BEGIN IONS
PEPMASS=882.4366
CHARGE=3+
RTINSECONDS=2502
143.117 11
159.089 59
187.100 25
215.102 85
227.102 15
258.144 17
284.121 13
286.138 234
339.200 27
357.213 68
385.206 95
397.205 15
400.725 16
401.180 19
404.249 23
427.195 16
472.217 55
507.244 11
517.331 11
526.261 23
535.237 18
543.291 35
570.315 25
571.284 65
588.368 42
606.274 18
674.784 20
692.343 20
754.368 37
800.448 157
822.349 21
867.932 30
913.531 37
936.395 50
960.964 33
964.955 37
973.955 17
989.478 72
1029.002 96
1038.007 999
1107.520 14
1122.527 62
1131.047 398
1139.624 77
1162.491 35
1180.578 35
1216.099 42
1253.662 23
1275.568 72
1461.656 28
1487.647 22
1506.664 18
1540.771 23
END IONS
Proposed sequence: VDAVWPGWGHASENPELPDALKEK - very high, 99%
Chemical formula: C120H177N31O37; Bonds covered: 15 of 23; Observed mass: 2644.288 Da; Residues the ladder does not order: V1-D2, G9-H10, A11-E13, P15-E16, P18-D19, K22-K24
Annotation: 1038.007 (y19++) | 1131.047 (y20++) | 286.138 (b3) | 800.448 (y7) | 1029.002 (y19-H2O++) | 385.206 (b4) | 215.102 (b2) | 1139.624 (y10) | 989.478 (y18++) | 357.213 (a4) | 571.284 (b5) | 1122.527 (y20-NH3++) | 159.089 (Imm-W) | 472.217 (internal DAVW) | 588.368 (y5) | 1216.099 (y22++) | 913.531 (y8) | 543.291 (a5) | 1180.578 (y21++) | 960.964 (y17++) | 867.932 (y16++) | 570.315 (y10++) | 1253.662 (y11) | 404.249 (y3) | 1540.771 (y14) | 1506.664 (b14) | 606.274 (internal PGWGHA) | 535.237 (internal PGWGH) | 258.144 (a3) | 400.725 (y7++) | 397.205 (internal LPDA) | 227.102 (internal PE) | 284.121 (internal PDA) | 517.331 (y4)

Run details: Organism(s): Arabidopsis thaliana. Recorded for this sample: strain: PSB-D cell culture; material: cell suspension culture cells. Enzyme: trypsin. The spectra were recorded on Q Exactive.